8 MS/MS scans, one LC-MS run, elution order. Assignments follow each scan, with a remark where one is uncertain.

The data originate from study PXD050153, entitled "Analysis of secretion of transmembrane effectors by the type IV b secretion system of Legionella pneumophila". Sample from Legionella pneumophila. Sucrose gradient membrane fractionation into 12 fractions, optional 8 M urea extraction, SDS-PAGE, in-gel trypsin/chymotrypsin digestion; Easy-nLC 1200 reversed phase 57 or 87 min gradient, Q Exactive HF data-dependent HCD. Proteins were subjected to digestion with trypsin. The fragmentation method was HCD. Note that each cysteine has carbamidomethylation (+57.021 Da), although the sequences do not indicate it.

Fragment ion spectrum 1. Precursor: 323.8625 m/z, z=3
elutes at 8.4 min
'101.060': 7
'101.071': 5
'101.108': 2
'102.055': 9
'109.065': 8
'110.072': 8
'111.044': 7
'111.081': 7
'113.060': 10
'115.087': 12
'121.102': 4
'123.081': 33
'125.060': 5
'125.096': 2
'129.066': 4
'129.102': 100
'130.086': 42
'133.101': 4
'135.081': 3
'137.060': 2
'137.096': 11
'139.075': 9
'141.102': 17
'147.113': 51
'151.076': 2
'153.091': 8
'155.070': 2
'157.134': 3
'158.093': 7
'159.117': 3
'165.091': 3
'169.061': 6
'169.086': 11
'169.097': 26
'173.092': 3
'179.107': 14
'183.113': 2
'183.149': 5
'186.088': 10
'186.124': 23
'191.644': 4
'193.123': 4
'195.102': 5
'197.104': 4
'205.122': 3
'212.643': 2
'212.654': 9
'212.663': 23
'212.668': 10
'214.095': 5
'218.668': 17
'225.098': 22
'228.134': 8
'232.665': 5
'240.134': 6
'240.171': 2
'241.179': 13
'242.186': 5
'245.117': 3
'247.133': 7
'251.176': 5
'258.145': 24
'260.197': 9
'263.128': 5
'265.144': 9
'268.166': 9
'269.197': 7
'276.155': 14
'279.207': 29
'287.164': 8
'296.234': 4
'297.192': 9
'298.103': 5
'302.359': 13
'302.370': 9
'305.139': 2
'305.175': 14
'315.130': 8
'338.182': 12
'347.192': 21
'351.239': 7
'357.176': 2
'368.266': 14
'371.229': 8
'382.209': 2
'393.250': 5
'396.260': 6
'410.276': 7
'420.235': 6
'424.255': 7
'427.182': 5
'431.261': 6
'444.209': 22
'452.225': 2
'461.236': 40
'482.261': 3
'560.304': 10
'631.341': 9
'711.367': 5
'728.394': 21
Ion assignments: 147.113 is y1 | 276.155 is y2 | 347.192 is y3 | 461.236 is y4 | 560.304 is y5 | 631.341 is y6 | 728.394 is y7 | 242.186 is b2 | 410.276 is b4 | 129.102 is y1-H2O | 130.086 is y1-NH3 | 258.145 is y2-H2O | 444.209 is y4-NH3 | 711.367 is y7-NH3 | 420.235 is y8-NH3^2 | 393.250 is b4-NH3 | 268.166 is internal PAV | 297.192 is internal KPA | 315.130 is internal NAE | 382.209 is internal PAVN | 396.260 is internal KPAV | 101.108 is Imm-K | 102.055 is Imm-E
Best candidate: IKPAVNAEK (very strong)
Mods: none | Formula: C43H76N12O13 | Precursor mass error: +0.2 ppm | Intensity explained: 41% | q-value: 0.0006 | Neutral mass: 968.566 Da

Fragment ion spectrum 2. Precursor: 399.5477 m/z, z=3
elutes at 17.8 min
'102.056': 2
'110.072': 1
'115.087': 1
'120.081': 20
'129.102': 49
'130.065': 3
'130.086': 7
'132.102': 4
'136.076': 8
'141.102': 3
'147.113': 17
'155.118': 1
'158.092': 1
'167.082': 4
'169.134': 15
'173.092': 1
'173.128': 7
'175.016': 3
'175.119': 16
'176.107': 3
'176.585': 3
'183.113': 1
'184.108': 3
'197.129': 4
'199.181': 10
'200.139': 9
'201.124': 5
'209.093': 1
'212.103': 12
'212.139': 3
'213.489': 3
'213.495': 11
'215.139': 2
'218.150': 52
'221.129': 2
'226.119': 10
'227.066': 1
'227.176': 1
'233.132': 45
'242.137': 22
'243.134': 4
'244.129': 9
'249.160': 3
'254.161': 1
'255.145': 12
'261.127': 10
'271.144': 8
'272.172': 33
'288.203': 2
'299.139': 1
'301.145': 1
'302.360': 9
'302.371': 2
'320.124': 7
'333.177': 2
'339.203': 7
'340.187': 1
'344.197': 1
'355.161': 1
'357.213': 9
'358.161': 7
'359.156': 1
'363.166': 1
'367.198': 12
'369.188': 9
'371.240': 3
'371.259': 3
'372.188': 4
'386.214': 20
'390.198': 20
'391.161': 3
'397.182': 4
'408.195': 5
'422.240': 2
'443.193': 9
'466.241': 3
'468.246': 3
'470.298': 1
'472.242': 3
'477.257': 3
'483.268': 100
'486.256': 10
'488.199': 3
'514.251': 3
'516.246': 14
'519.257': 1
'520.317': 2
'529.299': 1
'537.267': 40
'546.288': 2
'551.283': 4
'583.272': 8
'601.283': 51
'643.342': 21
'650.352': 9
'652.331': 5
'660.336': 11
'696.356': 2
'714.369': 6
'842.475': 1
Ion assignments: 175.119 is y1 | 272.172 is y2 | 386.214 is y3 | 483.268 is y4 | 242.137 is y4^2 | 477.257 is y8^2 | 244.129 is b2 | 357.213 is b3 | 486.256 is b4 | 601.283 is b5 | 301.145 is b5^2 | 714.369 is b6 | 158.092 is y1-NH3 | 254.161 is y2-H2O | 255.145 is y2-NH3 | 369.188 is y3-NH3 | 466.241 is y4-NH3 | 226.119 is b2-H2O | 339.203 is b3-H2O | 340.187 is b3-NH3 | 468.246 is b4-H2O | 583.272 is b5-H2O | 696.356 is b6-H2O | 358.161 is internal IED | 422.240 is internal LPNP | 102.056 is Imm-E
Best candidate: DKIEDLPNPR (very strong)
Mods: none | Formula: C51H85N15O18 | Precursor mass error: +1.3 ppm | Intensity explained: 39% | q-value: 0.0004 | Neutral mass: 1195.621 Da

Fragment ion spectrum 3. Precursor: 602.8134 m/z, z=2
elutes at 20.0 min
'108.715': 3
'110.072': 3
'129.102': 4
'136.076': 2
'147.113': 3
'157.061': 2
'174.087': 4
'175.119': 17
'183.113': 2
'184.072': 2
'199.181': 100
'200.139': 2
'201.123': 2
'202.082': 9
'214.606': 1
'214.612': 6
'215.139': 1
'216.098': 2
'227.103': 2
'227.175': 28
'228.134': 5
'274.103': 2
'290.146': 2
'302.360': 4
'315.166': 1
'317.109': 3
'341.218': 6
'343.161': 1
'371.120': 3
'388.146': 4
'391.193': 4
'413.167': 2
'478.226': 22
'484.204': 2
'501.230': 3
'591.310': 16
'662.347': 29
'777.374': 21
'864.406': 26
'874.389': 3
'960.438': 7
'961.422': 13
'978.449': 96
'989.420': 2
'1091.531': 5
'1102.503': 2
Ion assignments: 175.119 is y1 | 290.146 is y2 | 391.193 is y3 | 478.226 is y4 | 591.310 is y5 | 662.347 is y6 | 777.374 is y7 | 864.406 is y8 | 978.449 is y9 | 1091.531 is y10 | 227.175 is b2 | 341.218 is b3 | 960.438 is y9-H2O | 961.422 is y9-NH3 | 199.181 is a2 | 174.087 is internal NS-CO | 183.113 is internal LS-H2O | 184.072 is internal NS-H2O | 200.139 is internal IN-CO | 201.123 is internal LS | 202.082 is internal NS | 228.134 is internal IN | 274.103 is internal SDA | 315.166 is internal INS | 317.109 is internal NSD | 388.146 is internal NSDA
Best candidate: LINSDALSTDR (moderate) / LLNSDALSTDR (very weak)
The sequence fits with Ile and with Leu.
Neutral mass: 1203.612 Da

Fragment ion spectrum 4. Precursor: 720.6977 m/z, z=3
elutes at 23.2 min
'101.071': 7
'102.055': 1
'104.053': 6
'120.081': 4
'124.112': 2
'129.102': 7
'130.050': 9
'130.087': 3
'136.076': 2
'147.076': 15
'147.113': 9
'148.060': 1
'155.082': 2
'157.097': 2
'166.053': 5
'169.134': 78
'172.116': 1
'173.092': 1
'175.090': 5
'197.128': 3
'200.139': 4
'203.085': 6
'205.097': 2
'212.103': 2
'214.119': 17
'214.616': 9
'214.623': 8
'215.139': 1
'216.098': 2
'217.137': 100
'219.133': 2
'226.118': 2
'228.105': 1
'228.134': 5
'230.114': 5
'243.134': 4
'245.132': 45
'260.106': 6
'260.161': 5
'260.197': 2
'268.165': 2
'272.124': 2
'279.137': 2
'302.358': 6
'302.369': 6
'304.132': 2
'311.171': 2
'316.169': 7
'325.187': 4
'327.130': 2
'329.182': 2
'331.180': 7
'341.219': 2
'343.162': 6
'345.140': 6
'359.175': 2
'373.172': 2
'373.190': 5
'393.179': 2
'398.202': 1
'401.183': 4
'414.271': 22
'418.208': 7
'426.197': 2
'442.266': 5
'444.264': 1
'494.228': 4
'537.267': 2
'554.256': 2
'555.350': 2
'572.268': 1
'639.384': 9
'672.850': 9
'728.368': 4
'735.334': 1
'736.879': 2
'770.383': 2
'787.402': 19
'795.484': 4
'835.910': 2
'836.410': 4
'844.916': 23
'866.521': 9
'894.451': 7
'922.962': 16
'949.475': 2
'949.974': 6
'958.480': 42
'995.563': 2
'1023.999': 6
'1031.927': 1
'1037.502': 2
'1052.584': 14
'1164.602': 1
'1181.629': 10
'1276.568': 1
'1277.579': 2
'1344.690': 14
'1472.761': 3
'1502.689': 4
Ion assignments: 147.113 is y1 | 260.197 is y2 | 414.271 is y4 | 639.384 is y6 | 795.484 is y7 | 866.521 is y8 | 995.563 is y9 | 1052.584 is y10 | 1181.629 is y11 | 1344.690 is y12 | 672.850 is y12^2 | 1472.761 is y13 | 736.879 is y13^2 | 787.402 is y14^2 | 844.916 is y15^2 | 894.451 is y16^2 | 922.962 is y17^2 | 958.480 is y18^2 | 1023.999 is y19^2 | 245.132 is b2 | 316.169 is b3 | 373.190 is b4 | 129.102 is y1-H2O | 130.087 is y1-NH3 | 1164.602 is y11-NH3 | 728.368 is y13-NH3^2 | 835.910 is y15-H2O^2 | 836.410 is y15-NH3^2 | 949.475 is y18-H2O^2 | 949.974 is y18-NH3^2 | 217.137 is a2 | 155.082 is internal PG | 157.097 is internal GV | 175.090 is internal MA-CO | 203.085 is internal MA | 212.103 is internal TQ-H2O | 226.118 is internal PQ | 228.134 is internal AGV | 230.114 is internal TQ | 260.106 is internal MAG | 268.165 is internal PGI | 272.124 is internal GVD | 327.130 is internal DTQ-H2O | 343.162 is internal AGVD | 345.140 is internal DTQ | 359.175 is internal MAGV | 373.172 is internal GVDT | 393.179 is internal TQY | 101.071 is Imm-Q | 102.055 is Imm-E | 104.053 is Imm-M | 136.076 is Imm-Y
Best candidate: IMAGVDTQYEGEARPQPGIK (very strong)
Mods: none | Formula: C93H150N26O31S | Precursor mass error: +1.5 ppm | Intensity explained: 66% | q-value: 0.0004 | Neutral mass: 2159.071 Da

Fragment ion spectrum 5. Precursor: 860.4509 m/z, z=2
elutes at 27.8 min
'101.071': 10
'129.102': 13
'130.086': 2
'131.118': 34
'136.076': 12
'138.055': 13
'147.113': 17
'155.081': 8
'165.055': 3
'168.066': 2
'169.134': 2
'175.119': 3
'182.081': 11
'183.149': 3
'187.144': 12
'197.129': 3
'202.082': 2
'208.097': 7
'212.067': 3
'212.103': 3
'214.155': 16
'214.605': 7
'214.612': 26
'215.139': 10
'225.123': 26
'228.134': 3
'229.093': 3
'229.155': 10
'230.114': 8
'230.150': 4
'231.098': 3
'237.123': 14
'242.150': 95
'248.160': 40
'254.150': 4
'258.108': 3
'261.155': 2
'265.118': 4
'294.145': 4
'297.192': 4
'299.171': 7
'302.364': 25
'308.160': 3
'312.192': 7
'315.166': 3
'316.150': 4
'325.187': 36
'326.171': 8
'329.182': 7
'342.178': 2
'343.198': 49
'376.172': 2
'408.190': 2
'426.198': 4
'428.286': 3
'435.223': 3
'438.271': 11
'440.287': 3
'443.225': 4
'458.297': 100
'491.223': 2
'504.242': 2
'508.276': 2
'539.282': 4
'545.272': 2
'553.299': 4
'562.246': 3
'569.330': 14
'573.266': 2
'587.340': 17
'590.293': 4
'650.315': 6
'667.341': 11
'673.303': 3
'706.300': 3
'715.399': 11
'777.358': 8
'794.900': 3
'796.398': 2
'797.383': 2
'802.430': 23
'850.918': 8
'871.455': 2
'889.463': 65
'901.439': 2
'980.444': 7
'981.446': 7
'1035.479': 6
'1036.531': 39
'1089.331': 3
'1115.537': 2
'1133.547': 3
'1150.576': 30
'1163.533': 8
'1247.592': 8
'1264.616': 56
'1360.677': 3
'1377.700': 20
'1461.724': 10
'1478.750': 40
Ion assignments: 147.113 is y1 | 248.160 is y2 | 458.297 is y4 | 587.340 is y5 | 715.399 is y6 | 802.430 is y7 | 889.463 is y8 | 1036.531 is y9 | 1150.576 is y10 | 1264.616 is y11 | 1377.700 is y12 | 1478.750 is y13 | 242.150 is b2 | 343.198 is b3 | 129.102 is y1-H2O | 130.086 is y1-NH3 | 230.150 is y2-H2O | 440.287 is y4-H2O | 569.330 is y5-H2O | 871.455 is y8-H2O | 1247.592 is y11-NH3 | 1360.677 is y12-NH3 | 1461.724 is y13-NH3 | 794.900 is y14-H2O^2 | 225.123 is b2-NH3 | 325.187 is b3-H2O | 326.171 is b3-NH3 | 438.271 is b4-H2O | 553.299 is b5-NH3 | 667.341 is b6-NH3 | 901.439 is b8-NH3 | 214.155 is a2 | 187.144 is internal TL-CO | 197.129 is internal TL-H2O | 212.103 is internal QT-H2O | 215.139 is internal TL | 228.134 is internal LN | 229.093 is internal NN | 230.114 is internal QT | 258.108 is internal QE | 312.192 is internal PIT | 329.182 is internal TLN | 342.178 is internal LNN | 443.225 is internal TLNN | 101.071 is Imm-Q
Best candidate: LQTLNNFSSQEPITK (very strong)
Mods: none | Formula: C75H122N20O26 | Precursor mass error: +1.9 ppm | Intensity explained: 72% | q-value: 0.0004 | From protein: Uncharacterized protein (C3928_10510, A0A133WXA4) | Taxon: Legionella pneumophila | Neutral mass: 1718.887 Da

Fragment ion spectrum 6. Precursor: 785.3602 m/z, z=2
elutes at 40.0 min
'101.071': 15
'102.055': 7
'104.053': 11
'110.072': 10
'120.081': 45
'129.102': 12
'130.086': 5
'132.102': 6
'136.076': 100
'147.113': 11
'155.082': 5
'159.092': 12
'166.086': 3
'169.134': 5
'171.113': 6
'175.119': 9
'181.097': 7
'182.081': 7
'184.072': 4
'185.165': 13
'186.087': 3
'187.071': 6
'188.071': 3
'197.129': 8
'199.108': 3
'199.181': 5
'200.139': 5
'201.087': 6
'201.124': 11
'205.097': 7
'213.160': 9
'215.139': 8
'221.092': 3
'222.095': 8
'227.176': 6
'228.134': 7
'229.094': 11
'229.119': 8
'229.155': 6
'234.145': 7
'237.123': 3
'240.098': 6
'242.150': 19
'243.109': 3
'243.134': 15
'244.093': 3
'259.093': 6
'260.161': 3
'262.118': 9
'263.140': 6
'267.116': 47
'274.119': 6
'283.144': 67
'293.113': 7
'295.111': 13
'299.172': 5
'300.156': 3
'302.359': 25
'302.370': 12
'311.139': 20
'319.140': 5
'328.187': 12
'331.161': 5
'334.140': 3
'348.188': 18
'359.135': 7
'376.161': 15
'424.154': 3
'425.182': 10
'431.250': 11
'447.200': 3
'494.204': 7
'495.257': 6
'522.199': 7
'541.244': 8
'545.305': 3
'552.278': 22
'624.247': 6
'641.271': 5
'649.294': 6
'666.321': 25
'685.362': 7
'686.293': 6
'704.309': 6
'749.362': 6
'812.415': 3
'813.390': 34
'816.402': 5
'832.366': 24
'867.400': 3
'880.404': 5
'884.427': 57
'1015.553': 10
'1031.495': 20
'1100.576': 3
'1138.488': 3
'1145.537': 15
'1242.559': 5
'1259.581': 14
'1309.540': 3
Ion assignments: 147.113 is y1 | 234.145 is y2 | 348.188 is y3 | 495.257 is y4 | 552.278 is y5 | 666.321 is y6 | 813.390 is y7 | 884.427 is y8 | 1031.495 is y9 | 1145.537 is y10 | 1259.581 is y11 | 311.139 is b2 | 425.182 is b3 | 686.293 is b5 | 129.102 is y1-H2O | 130.086 is y1-NH3 | 331.161 is y3-NH3 | 649.294 is y6-NH3 | 867.400 is y8-NH3 | 1242.559 is y11-NH3 | 522.199 is b4-NH3 | 283.144 is a2 | 205.097 is internal GF | 229.094 is internal NN | 262.118 is internal FN | 319.140 is internal FNG | 376.161 is internal FNN | 447.200 is internal NNFA | 120.081 is Imm-F | 136.076 is Imm-Y
Best candidate: YFNNFAFNGFNSK (very strong)
Mods: none | Formula: C75H96N18O20 | Precursor mass error: +0.6 ppm | Intensity explained: 51% | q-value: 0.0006 | Neutral mass: 1568.706 Da

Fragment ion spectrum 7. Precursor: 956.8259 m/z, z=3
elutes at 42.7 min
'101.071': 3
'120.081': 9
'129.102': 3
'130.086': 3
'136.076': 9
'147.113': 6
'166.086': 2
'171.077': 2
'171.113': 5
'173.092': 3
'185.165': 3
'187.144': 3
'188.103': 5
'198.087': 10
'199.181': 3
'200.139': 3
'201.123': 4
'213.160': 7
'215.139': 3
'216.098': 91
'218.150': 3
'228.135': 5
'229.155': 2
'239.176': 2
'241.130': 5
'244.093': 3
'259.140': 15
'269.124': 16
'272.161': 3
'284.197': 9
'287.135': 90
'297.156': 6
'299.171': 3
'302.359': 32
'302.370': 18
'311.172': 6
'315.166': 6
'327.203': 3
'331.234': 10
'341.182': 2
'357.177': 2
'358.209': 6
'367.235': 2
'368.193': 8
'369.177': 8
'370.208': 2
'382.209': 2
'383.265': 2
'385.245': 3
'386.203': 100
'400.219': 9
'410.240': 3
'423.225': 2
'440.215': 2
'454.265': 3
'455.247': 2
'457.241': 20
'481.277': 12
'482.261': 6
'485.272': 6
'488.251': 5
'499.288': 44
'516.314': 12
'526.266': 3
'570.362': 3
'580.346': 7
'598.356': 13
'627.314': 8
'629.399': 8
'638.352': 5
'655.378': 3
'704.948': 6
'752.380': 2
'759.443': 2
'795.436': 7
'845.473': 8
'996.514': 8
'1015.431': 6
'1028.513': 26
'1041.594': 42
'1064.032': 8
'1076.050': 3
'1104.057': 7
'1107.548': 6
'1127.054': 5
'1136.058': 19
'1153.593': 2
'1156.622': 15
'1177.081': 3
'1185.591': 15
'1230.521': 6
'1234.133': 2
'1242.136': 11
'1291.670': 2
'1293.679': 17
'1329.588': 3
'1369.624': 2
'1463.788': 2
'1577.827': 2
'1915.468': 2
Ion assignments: 147.113 is y1 | 218.150 is y2 | 331.234 is y3 | 516.314 is y5 | 629.399 is y6 | 845.473 is y8 | 1041.594 is y10 | 1156.622 is y11 | 1293.679 is y12 | 1463.788 is y14 | 1577.827 is y15 | 1028.513 is y19^2 | 1064.032 is y20^2 | 1107.548 is y21^2 | 1136.058 is y22^2 | 1185.591 is y23^2 | 1242.136 is y24^2 | 1291.670 is y25^2 | 216.098 is b2 | 287.135 is b3 | 386.203 is b4 | 499.288 is b5 | 598.356 is b6 | 655.378 is b7 | 1177.081 is b23^2 | 129.102 is y1-H2O | 130.086 is y1-NH3 | 200.139 is y2-H2O | 201.123 is y2-NH3 | 996.514 is y19-CH4SO^2 | 1104.057 is y22-CH4SO^2 | 1127.054 is y22-H2O^2 | 1153.593 is y23-CH4SO^2 | 198.087 is b2-H2O | 269.124 is b3-H2O | 368.193 is b4-H2O | 369.177 is b4-NH3 | 481.277 is b5-H2O | 482.261 is b5-NH3 | 580.346 is b6-H2O | 638.352 is b7-NH3 | 795.436 is b9-H2O | 188.103 is a2 | 259.140 is a3 | 358.209 is a4 | 570.362 is a6 | 171.113 is internal AV | 173.092 is internal TA | 185.165 is internal VI-CO | 213.160 is internal VI | 272.161 is internal TAV | 284.197 is internal AVI | 299.171 is internal LGQ | 315.166 is internal VGSA | 370.208 is internal GQLA | 383.265 is internal AVIV | 385.245 is internal TAVI | 101.071 is Imm-Q | 120.081 is Imm-F
Best candidate: NTAVIVGSAPSFM[Oxidation]NGIHDPVSELGQLAK (very strong)
Mods: oxidation on M13 | Formula: C125H202N34O41S | Precursor mass error: +2.5 ppm | Intensity explained: 78% | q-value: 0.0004 | From protein: Probable sphingosine-1-phosphate lyase (lpg2176, Q5ZTI6) | Taxon: Legionella pneumophila | Neutral mass: 2867.456 Da

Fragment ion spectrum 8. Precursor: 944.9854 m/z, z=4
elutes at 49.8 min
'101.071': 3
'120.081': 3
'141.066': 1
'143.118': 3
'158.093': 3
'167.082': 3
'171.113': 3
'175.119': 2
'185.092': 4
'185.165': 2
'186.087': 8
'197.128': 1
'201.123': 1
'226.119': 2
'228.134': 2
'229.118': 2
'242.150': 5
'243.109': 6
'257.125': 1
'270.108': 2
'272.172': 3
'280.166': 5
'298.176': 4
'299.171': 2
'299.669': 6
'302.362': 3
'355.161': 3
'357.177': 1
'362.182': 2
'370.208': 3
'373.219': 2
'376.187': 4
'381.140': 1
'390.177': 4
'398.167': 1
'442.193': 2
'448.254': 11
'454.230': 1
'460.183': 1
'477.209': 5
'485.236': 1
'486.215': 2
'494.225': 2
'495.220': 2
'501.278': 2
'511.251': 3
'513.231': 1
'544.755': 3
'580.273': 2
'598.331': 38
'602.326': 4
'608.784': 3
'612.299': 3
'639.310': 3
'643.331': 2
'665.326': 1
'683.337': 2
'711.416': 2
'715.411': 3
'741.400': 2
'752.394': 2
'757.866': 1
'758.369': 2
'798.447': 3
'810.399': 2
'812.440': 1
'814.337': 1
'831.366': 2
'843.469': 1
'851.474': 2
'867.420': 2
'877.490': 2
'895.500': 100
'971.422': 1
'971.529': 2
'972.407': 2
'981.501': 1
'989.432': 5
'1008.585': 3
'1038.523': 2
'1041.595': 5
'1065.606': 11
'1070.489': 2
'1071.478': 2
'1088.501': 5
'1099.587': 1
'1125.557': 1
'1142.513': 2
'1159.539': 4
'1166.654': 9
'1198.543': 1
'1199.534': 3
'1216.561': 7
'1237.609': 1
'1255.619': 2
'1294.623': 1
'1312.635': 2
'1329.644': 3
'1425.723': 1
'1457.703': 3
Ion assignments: 175.119 is y1 | 272.172 is y2 | 373.219 is y3 | 501.278 is y5 | 598.331 is y6 | 299.669 is y6^2 | 711.416 is y7 | 798.447 is y8 | 895.500 is y9 | 448.254 is y9^2 | 1008.585 is y10 | 1065.606 is y11 | 1166.654 is y12 | 186.087 is b2 | 243.109 is b3 | 390.177 is b4 | 477.209 is b5 | 831.366 is b8 | 989.432 is b10 | 1088.501 is b11 | 1159.539 is b12 | 1216.561 is b13 | 1329.644 is b14 | 1457.703 is b15 | 877.490 is y9-H2O | 460.183 is b5-NH3 | 814.337 is b8-NH3 | 971.422 is b10-H2O | 972.407 is b10-NH3 | 1070.489 is b11-H2O | 1071.478 is b11-NH3 | 1142.513 is b12-NH3 | 1198.543 is b13-H2O | 1199.534 is b13-NH3 | 158.093 is a2 | 362.182 is a4 | 143.118 is internal AV-CO | 167.082 is internal SP-H2O | 171.113 is internal AV | 185.092 is internal SP | 201.123 is internal SI | 226.119 is internal PQ | 228.134 is internal VAG | 229.118 is internal DL | 242.150 is internal LQ | 257.125 is internal QQ | 270.108 is internal GPD | 280.166 is internal IPS-H2O | 298.176 is internal IPS | 299.171 is internal GLQ | 355.161 is internal PQE | 357.177 is internal DLQ | 370.208 is internal LQQ | 398.167 is internal QGPD | 442.193 is internal SPQE | 454.230 is internal PDLQ | 485.236 is internal DLQQ | 513.231 is internal PQESA | 612.299 is internal PQESAV | 101.071 is Imm-Q | 120.081 is Imm-F
Best candidate: NAGFSPQESAVAGLQGPDLQQLDSSITGIPSIPGATPR (very strong)
Mods: none | Formula: C163H262N46O57 | Precursor mass error: +2.9 ppm | Intensity explained: 81% | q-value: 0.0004 | Neutral mass: 3775.912 Da